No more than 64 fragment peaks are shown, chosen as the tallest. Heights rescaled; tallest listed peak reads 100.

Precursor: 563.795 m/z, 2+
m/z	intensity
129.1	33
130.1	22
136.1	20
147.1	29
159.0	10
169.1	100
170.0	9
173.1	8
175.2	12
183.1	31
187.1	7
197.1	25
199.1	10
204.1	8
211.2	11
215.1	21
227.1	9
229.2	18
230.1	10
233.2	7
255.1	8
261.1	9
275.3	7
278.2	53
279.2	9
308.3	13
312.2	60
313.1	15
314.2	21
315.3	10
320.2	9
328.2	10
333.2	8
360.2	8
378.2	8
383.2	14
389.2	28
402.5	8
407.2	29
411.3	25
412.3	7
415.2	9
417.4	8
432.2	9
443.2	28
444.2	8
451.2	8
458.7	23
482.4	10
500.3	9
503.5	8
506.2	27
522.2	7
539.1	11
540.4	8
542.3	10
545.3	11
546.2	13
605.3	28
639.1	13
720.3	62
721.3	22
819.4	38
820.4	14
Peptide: [Ammonia-loss]-QVPVDVVEMK - 99%
Mods: ammonia loss on the N-terminus
Formula: C50H83N11O16S
Bond coverage: 7 of 9
Measured neutral mass: 1125.575 Da
Labelled peaks: y1-H2O 129.1, y1 147.1, a2 183.1, b2 211.2, y2-NH3 261.1, y2 278.2, b3 308.3, b4-H2O 389.2, y3 or b4 407.2, y8^2 458.7, y4 506.2, b5 522.2, y5 605.3, y6 720.3, y6 iso1 721.3, y7 819.4, y7 iso1 820.4

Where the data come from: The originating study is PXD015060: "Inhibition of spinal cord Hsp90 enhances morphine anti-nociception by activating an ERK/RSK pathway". The biological source of the sample is Mus musculus. Sample conditions: material: spinal cord lysate; extract: SDS-PAGE gel slice, in-gel trypsin digest. Instrument | Orbitrap Fusion Lumos. Fragments were measured at unit resolution, so match them within 0.5 m/z.